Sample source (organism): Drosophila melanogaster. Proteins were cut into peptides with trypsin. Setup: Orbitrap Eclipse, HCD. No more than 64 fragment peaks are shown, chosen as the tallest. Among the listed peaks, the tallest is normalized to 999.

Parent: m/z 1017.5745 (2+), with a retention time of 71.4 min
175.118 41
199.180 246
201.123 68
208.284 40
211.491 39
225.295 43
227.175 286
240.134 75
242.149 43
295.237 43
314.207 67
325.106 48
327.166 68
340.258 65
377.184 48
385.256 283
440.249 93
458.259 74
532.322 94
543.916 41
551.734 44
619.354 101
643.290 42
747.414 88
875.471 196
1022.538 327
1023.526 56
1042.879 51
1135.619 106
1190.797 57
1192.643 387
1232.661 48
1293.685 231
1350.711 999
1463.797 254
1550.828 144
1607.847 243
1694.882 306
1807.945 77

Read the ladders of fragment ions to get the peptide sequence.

The precursor has m/z 1017.5745 and charge 2+, which gives a neutral mass of 2033.134 Da.

In the y series, reading runs from the C-terminus and begins at water plus a proton (19.018):
y1 175.118: +156.100 = R
y3 385.256: +210.138 = maybe L/I + P; order not shown
y4 532.322: +147.066 = F
y5 619.354: +87.032 = S
y6 747.414: +128.060 = Q
y7 875.471: +128.057 = Q
y8 1022.538: +147.067 = F
y9 1135.619: +113.081 = L/I
y10 1192.643: +57.024 = G
y11 1293.685: +101.042 = T
y12 1350.711: +57.026 = G
y13 1463.797: +113.086 = L/I
y14 1550.828: +87.031 = S
y15 1607.847: +57.019 = G
y16 1694.882: +87.035 = S
Last y ion to MH+: 339.26 = a gap of unknown composition

In the b series, reading runs from the N-terminus and begins at a proton (1.007):
b2 227.175: +226.168 = a mass that would fit L/I + L/I
b3 340.258: +113.083 = L/I

What the steps support is <226.168>LSGSLGTGLFQQSF<210.138>R; they leave the rest open. L stands for leucine or isoleucine, which have the same mass.

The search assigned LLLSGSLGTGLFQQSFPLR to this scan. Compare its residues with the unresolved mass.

226.168 = LL (calculated 226.168)
210.138 = PL (calculated 210.137)
The peptide's calculated mass is 2033.131 Da.

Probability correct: 99%
Annotation: y_12 = 1350.711 | y_10 = 1192.643 | y_8 = 1022.538 | y_16 = 1694.882 | b_2 = 227.175 | y_3 = 385.256 | y_13 = 1463.797 | a_2 = 199.180 | y_15 = 1607.847 | y_11 = 1293.685 | y_7 = 875.471 | y_14 = 1550.828 | y_9 = 1135.619 | y_5 = 619.354 | y_4 = 532.322 | y_6 = 747.414 | int(LS) = 201.123 | int(LLS) = 314.207 | b_3 = 340.258 | y_1 = 175.118